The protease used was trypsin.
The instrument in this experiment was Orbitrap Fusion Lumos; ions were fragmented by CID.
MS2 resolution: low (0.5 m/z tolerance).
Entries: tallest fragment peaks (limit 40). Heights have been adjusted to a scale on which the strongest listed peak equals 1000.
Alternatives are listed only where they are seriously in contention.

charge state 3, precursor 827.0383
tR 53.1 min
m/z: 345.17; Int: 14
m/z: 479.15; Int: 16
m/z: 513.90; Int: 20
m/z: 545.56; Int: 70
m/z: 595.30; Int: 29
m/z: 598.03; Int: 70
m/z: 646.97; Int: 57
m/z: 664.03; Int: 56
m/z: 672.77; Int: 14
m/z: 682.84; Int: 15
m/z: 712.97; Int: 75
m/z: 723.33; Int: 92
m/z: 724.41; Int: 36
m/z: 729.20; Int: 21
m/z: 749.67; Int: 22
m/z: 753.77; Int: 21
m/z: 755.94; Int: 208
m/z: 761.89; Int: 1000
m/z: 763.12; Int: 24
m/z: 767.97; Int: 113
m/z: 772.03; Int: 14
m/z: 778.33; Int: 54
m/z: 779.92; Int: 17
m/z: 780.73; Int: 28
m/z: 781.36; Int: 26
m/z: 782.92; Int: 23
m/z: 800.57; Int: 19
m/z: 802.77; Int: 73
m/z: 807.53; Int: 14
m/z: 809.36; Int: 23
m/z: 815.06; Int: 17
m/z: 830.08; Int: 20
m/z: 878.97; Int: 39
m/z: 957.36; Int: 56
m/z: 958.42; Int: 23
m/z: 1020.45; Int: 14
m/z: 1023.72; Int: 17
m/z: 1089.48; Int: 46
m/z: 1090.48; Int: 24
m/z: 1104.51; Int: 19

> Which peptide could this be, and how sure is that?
{"[TMT6plex]-DLHQPSLS[Phospho]PAS[Phospho]PHSQGFER": "good, 90%", "[TMT6plex]-DLHQPS[Phospho]LSPAS[Phospho]PHSQGFER": "speculative, 5%"}
Same sequence; the site is what is uncertain.

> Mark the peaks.
345.17 b1, 513.90 y9-H3PO4++, 545.56 b8-H3PO4++, 595.30 b3, 646.97 y11++, 712.97 b11-H3PO4++, 723.33 y6 or b4, 761.89 b11++, 781.36 y14-H3PO4++, 957.36 y8, 958.42 y8 13C, 1089.48 b8-H3PO4, 1090.48 b8-H3PO4 13C

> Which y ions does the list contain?
y8 and y11.

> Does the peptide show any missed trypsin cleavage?
No missed cleavages.